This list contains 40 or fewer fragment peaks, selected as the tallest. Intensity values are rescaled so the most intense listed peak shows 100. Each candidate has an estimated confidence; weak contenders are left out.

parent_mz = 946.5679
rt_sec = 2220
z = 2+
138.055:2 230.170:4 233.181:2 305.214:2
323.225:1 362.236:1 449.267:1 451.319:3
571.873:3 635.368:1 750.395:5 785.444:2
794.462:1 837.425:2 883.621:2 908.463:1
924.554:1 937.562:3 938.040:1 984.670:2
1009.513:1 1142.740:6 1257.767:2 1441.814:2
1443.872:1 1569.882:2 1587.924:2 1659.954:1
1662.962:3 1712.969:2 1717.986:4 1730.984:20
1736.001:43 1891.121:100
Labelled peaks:
451.319  y1
883.621  y2
984.670  y3
1142.740  y5
571.873  y5^2
1257.767  y6
1443.872  y8
362.236  b1
449.267  b2
635.368  b4
750.395  b5
837.425  b6
908.463  b7
1009.513  b8
1441.814  b9
937.562  prec-H2O^2
305.214  cleaved tag
ID: [TMTpro]-GSSVDSATK[TMTpro]K[TMTpro]
P(correct): 0.99
Mods: a TMTpro tag on the N-terminus, a TMTpro tag on K9 and a TMTpro tag on K10
Theoretical neutral mass: 1891.1196 Da
Precursor error: +0.9 ppm
Matched intensity: 17%
Bond coverage: 8 of 9
Observed mass: 1891.121 Da
Order not shown by the fragments: S3-V4

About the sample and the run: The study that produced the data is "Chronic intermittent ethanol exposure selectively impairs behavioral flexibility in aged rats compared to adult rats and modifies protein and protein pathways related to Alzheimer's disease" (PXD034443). Organism of origin: Rattus norvegicus. Conditions of this sample: material: hippocampus; time: young adult (8 weeks old at start); tmt mix: ethanol gavage and water gavage rats; fraction: 8. For digestion, trypsin was used. Acquired on Q Exactive HF.